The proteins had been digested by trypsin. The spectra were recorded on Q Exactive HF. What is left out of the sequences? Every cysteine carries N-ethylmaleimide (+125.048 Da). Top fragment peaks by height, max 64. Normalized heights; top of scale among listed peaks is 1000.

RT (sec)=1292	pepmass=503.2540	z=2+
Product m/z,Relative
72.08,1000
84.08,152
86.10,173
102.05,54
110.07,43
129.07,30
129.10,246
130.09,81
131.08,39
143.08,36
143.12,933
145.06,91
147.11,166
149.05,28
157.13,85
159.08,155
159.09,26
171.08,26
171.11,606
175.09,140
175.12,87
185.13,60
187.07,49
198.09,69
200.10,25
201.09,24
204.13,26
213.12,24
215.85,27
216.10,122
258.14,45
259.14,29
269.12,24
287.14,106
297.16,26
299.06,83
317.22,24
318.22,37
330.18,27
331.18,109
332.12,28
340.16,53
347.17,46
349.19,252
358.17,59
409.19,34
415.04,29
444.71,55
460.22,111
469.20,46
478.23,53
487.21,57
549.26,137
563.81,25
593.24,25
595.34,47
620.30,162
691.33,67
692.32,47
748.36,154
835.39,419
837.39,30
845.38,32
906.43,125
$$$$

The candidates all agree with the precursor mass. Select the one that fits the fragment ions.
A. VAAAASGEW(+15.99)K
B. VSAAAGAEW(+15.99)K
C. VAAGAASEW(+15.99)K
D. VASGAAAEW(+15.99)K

D - VASGAAAEW(+15.99)K. How many b and y ions does each candidate match? 6 for A, 7 for B, 6 for C and 11 for D.

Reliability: high
Matched peaks:
Imm-V	72.08
Imm-K-NH3	84.08
Imm-E	102.05
int(GA)	129.07
y1-H2O	129.10
y1-NH3	130.09
int(AS-CO)	131.08
int(AA)	143.08
a2	143.12
int(SG)	145.06
y1	147.11
int(AS)	159.08
Imm-W	159.09
b2	171.11
int(ASG-H2O)	198.09
int(GAA)	200.10
int(AE)	201.09
int(ASG)	216.10
b3	258.14
int(ASGA)	287.14
b4-H2O	297.16
y2-H2O	331.18
int(EW(+15.99))	332.12
y2	349.19
y8-H2O²⁺	409.19
y9-H2O²⁺	444.71
y3-H2O	460.22
y3	478.23
y4	549.26
y5	620.30
y6	691.33
y7	748.36
y8	835.39
y9	906.43